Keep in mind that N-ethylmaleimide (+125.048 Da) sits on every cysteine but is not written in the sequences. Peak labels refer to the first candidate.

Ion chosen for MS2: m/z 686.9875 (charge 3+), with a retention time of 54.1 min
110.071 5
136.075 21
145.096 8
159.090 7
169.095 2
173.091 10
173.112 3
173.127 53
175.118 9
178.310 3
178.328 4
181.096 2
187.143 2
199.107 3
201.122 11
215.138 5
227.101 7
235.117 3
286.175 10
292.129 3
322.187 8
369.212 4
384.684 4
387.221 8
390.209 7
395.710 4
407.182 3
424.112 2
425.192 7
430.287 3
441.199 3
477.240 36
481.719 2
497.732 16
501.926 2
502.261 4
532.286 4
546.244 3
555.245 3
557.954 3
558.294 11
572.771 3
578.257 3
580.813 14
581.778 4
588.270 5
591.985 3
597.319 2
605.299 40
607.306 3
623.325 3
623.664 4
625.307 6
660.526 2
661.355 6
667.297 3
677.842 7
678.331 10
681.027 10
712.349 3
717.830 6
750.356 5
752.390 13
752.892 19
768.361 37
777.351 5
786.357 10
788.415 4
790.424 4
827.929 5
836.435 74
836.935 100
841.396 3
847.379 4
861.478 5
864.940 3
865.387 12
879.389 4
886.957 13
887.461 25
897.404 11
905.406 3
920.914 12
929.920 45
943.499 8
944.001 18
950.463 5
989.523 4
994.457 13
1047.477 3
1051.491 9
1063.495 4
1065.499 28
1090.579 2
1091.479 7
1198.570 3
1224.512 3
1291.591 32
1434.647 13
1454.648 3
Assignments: 110.07 -> Imm-H, 136.08 -> Imm-Y, 159.09 -> Imm-W, 173.13 -> a2, 175.12 -> y1, 199.11 -> int PE-CO, 201.12 -> b2, 227.10 -> int PE, 235.12 -> int HP, 292.13 -> int YQ, 384.68 -> y6²⁺, 390.21 -> y3, 407.18 -> int WTH-H2O, 425.19 -> int WTH, 441.20 -> int PLDD, 477.24 -> y4, 497.73 -> y8²⁺, 546.24 -> y9-H2O²⁺, 555.25 -> y9²⁺, 572.77 -> b10-H2O²⁺, 581.78 -> b10²⁺, 588.27 -> y5-NH3, 605.30 -> y5, 625.31 -> b5, 667.30 -> int PLDDPE, 717.83 -> y12²⁺, 750.36 -> y6-H2O, 768.36 -> y6, 777.35 -> y13-H2O²⁺, 786.36 -> y13²⁺, 879.39 -> y7-H2O, 897.40 -> y7, 920.91 -> y15-H2O²⁺, 929.92 -> y15²⁺, 950.46 -> b8, 994.46 -> y8, 1047.48 -> b9-H2O, 1065.50 -> b9, 1091.48 -> y9-H2O, 1224.51 -> y10, 1291.59 -> b11, 1434.65 -> y12, 1454.65 -> b12
Top candidate: SIWTHPLDDPEYQSSQR
Posterior probability: 99%
Modified residues: none | Theoretical neutral mass: 2057.9443 Da | Share of listed intensity explained: 50% | Cleavages seen: 12 of 16

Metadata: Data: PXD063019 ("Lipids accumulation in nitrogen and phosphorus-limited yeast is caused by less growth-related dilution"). Species in the dataset: Yarrowia lipolytica and Rhodotorula toruloides. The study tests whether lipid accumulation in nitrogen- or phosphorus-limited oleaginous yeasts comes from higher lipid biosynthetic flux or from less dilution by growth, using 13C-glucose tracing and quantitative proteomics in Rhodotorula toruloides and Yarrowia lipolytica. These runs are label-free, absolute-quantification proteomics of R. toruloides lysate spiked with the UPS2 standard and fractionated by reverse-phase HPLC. Sample conditions: strain: IFO0880; material: cells; method: label-free data-dependent acquisition, Orbitrap Fusion Lumos. Digestion: trypsin. Note that fragmentation was by HCD.